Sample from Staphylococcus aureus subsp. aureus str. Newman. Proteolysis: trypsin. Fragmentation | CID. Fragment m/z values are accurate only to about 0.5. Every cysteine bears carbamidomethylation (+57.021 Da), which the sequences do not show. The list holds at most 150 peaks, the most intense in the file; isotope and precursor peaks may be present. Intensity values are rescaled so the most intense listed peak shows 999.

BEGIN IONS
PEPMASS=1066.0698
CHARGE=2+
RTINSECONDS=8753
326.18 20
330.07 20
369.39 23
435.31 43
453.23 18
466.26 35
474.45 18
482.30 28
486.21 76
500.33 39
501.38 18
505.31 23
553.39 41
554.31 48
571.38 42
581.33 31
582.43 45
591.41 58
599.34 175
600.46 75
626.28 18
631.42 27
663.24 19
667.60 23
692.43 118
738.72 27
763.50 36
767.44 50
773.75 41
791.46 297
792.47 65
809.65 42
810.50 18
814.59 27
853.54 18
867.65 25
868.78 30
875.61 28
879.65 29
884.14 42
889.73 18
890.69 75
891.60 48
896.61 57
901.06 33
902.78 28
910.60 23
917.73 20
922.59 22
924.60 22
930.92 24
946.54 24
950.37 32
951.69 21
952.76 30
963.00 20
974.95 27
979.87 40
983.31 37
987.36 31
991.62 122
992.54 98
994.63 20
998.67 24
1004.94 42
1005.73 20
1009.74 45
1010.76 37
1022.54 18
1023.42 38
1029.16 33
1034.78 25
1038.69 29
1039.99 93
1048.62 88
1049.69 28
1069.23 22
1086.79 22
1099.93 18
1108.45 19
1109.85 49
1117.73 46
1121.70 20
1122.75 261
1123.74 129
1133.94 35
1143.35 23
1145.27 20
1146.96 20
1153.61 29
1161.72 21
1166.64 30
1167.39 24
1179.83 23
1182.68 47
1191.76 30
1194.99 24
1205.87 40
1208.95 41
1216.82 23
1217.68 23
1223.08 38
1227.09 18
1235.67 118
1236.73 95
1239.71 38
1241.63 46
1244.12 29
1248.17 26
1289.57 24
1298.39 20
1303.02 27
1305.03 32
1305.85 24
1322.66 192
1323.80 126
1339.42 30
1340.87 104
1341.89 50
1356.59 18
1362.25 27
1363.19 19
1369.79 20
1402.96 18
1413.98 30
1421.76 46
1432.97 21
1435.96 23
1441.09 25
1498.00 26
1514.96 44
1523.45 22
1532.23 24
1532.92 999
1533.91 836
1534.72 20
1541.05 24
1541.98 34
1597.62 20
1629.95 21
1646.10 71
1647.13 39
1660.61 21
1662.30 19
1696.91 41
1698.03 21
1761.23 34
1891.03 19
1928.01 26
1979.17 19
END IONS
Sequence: GVDVDIPLSIMTVVTGVSGSGK
Assignment confidence: 0.99
Other candidates: none in contention
PTMs: none | Molecular formula: C92H159N23O32S | Precursor error: +0.4 ppm | Share of listed intensity explained: 58% | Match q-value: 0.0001 | Protein's organism: Staphylococcus aureus | Precursor neutral mass: 2130.125 Da | Residues the ladder does not order: G1-D5, M11-T12, G16-V17, S18-S20, G21-K22
Marked peaks: y5 (435.31), b5 (486.21), a6 (571.38), b6-18 (581.33), y7 (591.41), b6 (599.34), b6 M+1 (600.46), y8 (692.43), y9 or b8-18 (791.46), b8 (809.65), b8 M+1 (810.50), y10 (890.69), y10 M+1 (891.60), b9 (896.61), y11 or b10-18 (991.62), b10 (1009.74), y12 (1122.75), y12 M+1 (1123.74), y13-18 (1217.68), y13 (1235.67), y13 M+1 (1236.73), b12 (1241.63), y14 (1322.66), y14 M+1 (1323.80), b13 (1340.87), b13 M+1 (1341.89), b14-18 (1421.76), y15 (1435.96), y16-18 (1514.96), y16 (1532.92), y16 M+1 (1533.91), b15 (1541.05), y17 (1646.10), y17 M+1 (1647.13), b17 (1696.91), b17 M+1 (1698.03), b20 (1928.01)